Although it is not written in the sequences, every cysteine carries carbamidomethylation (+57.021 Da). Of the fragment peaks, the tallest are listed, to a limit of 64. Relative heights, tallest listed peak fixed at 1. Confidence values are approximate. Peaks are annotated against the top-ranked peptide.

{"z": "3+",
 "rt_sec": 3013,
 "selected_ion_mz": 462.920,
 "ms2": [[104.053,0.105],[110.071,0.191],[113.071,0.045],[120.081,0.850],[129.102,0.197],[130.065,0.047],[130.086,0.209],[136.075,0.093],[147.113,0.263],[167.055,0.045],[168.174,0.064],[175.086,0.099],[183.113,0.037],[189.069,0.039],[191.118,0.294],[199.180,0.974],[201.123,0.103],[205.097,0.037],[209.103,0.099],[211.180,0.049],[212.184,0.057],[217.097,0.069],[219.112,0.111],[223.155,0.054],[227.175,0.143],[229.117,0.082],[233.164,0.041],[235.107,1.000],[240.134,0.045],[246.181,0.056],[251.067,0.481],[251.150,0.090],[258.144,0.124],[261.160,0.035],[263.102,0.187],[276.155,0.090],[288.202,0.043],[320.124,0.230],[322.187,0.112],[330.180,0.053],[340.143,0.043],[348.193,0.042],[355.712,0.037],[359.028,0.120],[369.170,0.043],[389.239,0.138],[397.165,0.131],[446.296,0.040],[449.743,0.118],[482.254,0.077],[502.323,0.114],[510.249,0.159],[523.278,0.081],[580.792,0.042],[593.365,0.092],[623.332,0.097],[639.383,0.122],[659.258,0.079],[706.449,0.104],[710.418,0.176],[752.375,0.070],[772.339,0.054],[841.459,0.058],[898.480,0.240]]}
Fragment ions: {"235.107": "internal-DF-CO", "199.180": "a(2)", "120.081": "immonium F", "147.113": "y(1)", "898.480": "y(8)", "320.124": "internal-DFG", "130.086": "y(1)-NH3", "129.102": "y(1)-H2O", "110.071": "immonium H", "263.102": "internal-DF", "710.418": "y(6)", "227.175": "b(2)", "389.239": "y(3)", "397.165": "internal-GMAH", "258.144": "y(2)-H2O", "639.383": "y(5)", "449.743": "y(8)^2", "502.323": "y(4)", "322.187": "internal-AHI", "104.053": "immonium M", "201.123": "internal-ID-CO", "209.103": "internal-AH", "251.150": "internal-HI", "276.155": "y(2)", "229.117": "internal-ID", "523.278": "y(9)^2", "841.459": "y(7)", "223.155": "internal-HI-CO", "340.143": "internal-MAH", "580.792": "y(10)^2", "189.069": "internal-GM", "205.097": "internal-FG", "355.712": "y(6)^2"}
Match: LIDFGMAHILEK
Match confidence: 99%
Lower-ranked matches: none in contention
PTMs: none | Formula: C64H103N15O17S | Monoisotopic mass: 1385.7377 Da | Backbone bonds with an ion: 10 of 11 | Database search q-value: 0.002

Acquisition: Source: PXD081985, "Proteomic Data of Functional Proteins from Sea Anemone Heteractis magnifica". Sample conditions: organism: Heteractis magnifica; material: tentacle tissue. The digest was prepared with trypsin. Precursors were fragmented using HCD; instrument: Q Exactive.